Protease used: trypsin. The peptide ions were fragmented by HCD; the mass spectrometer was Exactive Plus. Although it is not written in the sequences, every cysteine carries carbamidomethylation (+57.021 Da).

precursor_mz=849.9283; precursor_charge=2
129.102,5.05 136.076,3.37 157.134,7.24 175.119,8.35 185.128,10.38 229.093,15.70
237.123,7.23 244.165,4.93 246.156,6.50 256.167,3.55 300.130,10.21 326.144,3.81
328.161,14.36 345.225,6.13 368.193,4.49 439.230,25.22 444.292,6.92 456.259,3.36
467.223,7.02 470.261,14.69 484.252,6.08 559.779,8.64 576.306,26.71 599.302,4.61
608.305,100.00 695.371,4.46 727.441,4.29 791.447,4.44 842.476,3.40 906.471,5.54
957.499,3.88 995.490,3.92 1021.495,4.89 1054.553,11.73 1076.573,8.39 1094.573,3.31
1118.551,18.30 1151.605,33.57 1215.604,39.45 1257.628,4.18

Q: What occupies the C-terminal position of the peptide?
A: Arginine, R.

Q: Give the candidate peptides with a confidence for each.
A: ALAGGNPPDDM[+15.9949]TVVVAR
Confidence in the match: 99%

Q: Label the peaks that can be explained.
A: 157.134 a2 | 175.119 y1 | 185.128 b2 | 229.093 int. GGN | 246.156 y2 | 256.167 b3 | 300.130 int. AGGN | 326.144 int. GGNP | 345.225 y3 | 444.292 y4 | 456.259 a6 | 467.223 b6-NH3 | 484.252 b6 | 559.779 y10^2+ | 576.306 y11-CH4SO^2+ | 599.302 y11-H2O^2+ | 608.305 y11^2+ | 727.441 y7-CH4SO | 791.447 y7 | 842.476 y8-CH4SO | 906.471 y8 | 957.499 y9-CH4SO | 1021.495 y9 | 1054.553 y10-CH4SO | 1118.551 y10 | 1151.605 y11-CH4SO | 1215.604 y11

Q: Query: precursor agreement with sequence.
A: Against the calculated m/z of 849.9276, the error is +0.8 ppm.